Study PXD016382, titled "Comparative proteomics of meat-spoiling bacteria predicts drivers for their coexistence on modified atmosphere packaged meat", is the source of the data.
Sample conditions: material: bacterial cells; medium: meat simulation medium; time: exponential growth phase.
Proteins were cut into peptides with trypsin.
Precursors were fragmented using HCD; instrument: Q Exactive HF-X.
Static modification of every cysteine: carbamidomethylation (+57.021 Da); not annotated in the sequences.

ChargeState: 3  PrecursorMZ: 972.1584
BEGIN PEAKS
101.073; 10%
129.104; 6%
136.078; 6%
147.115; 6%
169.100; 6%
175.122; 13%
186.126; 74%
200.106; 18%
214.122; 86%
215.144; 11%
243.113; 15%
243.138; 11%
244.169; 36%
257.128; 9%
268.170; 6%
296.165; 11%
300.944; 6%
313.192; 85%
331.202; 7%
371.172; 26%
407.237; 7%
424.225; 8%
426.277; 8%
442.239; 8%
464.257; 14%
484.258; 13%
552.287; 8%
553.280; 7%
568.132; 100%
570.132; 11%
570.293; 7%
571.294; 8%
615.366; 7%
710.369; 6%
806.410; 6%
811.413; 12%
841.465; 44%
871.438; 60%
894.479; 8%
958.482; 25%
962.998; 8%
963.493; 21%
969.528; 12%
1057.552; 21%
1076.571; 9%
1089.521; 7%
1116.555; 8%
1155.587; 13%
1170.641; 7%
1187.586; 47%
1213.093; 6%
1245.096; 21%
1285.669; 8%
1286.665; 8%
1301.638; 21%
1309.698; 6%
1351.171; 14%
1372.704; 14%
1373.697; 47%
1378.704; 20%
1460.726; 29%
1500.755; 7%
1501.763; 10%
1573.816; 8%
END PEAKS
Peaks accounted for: 175.122 y1 +R, 615.366 y6, 841.465 y8 +PE, 969.528 y9 +Q, 1116.555 y10 +M[Oxidation], 1089.521 y19++, 1187.586 y21++ +PV, 1245.096 y22++ +D, 1301.638 y23++ +I, 1351.171 y24++ +V, 214.122 b2 +NV, 313.192 b3 +V, 426.277 b4 +I, 1155.587 y21-CH4SO++, 1213.093 y22-CH4SO++, 296.165 b3-NH3, 186.126 a2, 257.128 NAA internal, 101.073 Q immonium
Plausible peptides:
1. NVVIDPVMVCKGEDELM[Oxidation]QPENAAAIR (high, 85%)
Bonds covered: 10 of 25
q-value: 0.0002
Observed mass: 2913.453 Da
Order not fixed by the main ion series: N1-V2, P6-V7, M8-L16, P19-E20, N21-I25
Further peaks fit a co-eluting peptide: ELAQQSDIVFTM[Oxidation]VGYPK/2 at m/z 971.50, with 147.115 y1, 243.138 b2, 244.169 y2, 407.237 y3, 442.239 b4, 464.257 y4, 570.293 b5, 710.369 y6, 811.413 y7, 958.482 y8, 1057.552 y9, 1170.641 y10, 1285.669 y11, 1372.704 y12, 1500.755 y13